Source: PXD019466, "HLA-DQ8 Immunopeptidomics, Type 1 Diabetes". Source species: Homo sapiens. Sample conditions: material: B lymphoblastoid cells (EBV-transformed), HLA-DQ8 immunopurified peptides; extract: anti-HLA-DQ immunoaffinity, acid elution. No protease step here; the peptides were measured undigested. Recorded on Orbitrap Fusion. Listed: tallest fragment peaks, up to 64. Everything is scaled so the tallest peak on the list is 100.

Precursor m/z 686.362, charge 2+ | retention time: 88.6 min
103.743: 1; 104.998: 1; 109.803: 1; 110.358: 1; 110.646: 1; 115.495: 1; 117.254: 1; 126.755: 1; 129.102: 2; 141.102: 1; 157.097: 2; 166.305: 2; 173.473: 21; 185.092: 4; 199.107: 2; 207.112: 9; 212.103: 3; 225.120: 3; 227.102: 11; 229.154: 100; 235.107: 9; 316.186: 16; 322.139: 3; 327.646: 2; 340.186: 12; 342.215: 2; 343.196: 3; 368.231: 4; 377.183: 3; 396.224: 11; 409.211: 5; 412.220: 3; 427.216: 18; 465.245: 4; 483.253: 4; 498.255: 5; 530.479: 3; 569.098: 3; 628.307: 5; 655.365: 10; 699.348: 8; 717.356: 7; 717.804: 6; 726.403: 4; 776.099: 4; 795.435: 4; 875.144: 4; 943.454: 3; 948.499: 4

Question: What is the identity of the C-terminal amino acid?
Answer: Leucine or isoleucine (L/I)

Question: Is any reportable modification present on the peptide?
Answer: No modification to report.

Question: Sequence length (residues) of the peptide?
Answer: 14 amino acid residues.

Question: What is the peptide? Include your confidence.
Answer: SFSPGGLAPEISPL
Reliability: very high, 99%
Close rivals: none found

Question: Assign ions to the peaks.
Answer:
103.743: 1 [unknown]; 104.998: 1 [unknown]; 109.803: 1 [unknown]; 110.358: 1 [unknown]; 110.646: 1 [unknown]; 115.495: 1 [unknown]; 117.254: 1 [unknown]; 126.755: 1 [unknown]; 129.102: 2 [unknown]; 141.102: 1 [unknown]; 157.097: 2 [int SP-CO]; 166.305: 2 [unknown]; 173.473: 21 [unknown]; 185.092: 4 [int SP]; 199.107: 2 [int PE-CO]; 207.112: 9 [a(2)]; 212.103: 3 [int PGG]; 225.120: 3 [unknown]; 227.102: 11 [int PE]; 229.154: 100 [y(2)]; 235.107: 9 [b(2)]; 316.186: 16 [y(3)]; 322.139: 3 [b(3)]; 327.646: 2 [unknown]; 340.186: 12 [int PEI]; 342.215: 2 [unknown]; 343.196: 3 [unknown]; 368.231: 4 [unknown]; 377.183: 3 [unknown]; 396.224: 11 [int PGGLA]; 409.211: 5 [unknown]; 412.220: 3 [unknown]; 427.216: 18 [int PEIS]; 465.245: 4 [unknown]; 483.253: 4 [unknown]; 498.255: 5 [unknown]; 530.479: 3 [unknown]; 569.098: 3 [unknown]; 628.307: 5 [b(7)-H2O]; 655.365: 10 [y(6)]; 699.348: 8 [b(8)-H2O]; 717.356: 7 [b(8)]; 717.804: 6 [unknown]; 726.403: 4 [y(7)]; 776.099: 4 [unknown]; 795.435: 4 [unknown]; 875.144: 4 [unknown]; 943.454: 3 [b(10)]; 948.499: 4 [unknown]

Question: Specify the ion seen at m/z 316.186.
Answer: The signal at m/z 316.186 corresponds to y(3), namely the last 3 residues (SPL), charge 1+.

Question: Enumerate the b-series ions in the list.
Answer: b2, b3, b8 and b10.

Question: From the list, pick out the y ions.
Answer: y2, y3, y6 and y7.

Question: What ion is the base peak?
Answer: For m/z 229.154, the assignment is y(2): the last 2 residues (PL), charge 1+.